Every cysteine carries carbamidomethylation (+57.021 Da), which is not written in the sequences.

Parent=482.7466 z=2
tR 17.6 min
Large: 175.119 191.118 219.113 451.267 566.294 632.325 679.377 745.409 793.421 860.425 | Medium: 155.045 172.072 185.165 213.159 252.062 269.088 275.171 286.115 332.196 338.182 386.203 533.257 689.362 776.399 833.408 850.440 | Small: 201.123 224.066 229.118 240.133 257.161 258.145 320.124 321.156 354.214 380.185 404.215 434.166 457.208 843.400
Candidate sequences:
- NGNLDLYR (99%)
Molecular formula: C41H65N13O14 | Calculated mass: 963.4774 Da | Explained intensity: 54% | Bond coverage: 7 of 7 | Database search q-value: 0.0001 | Measured neutral mass: 963.479 Da | Residues whose order the peaks leave open: none
Matched peaks: {"566.294": "y4", "451.267": "y3", "679.377": "y5", "793.421": "y6", "175.119": "y1", "850.440": "y7", "338.182": "y2", "172.072": "b2", "286.115": "b3", "269.088": "b3-17", "776.399": "y6-17", "833.408": "y7-17", "155.045": "b2-17", "321.156": "y2-17", "201.123": "LD-28 internal", "229.118": "LD internal"}
Likely co-fragmented peptide: AFLVEEQK (2+), giving b2 219.113, y2 275.171, b3 332.196, y3 404.215, y4 533.257, y5 632.325, y6 745.409

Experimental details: Sample species: Nicotiana benthamiana. Sample conditions: material: leaf; treatment: biotin labelling; extract: streptavidin enrichment of biotinylated proteins. enzyme=trypsin. Acquisition: HCD on Q Exactive.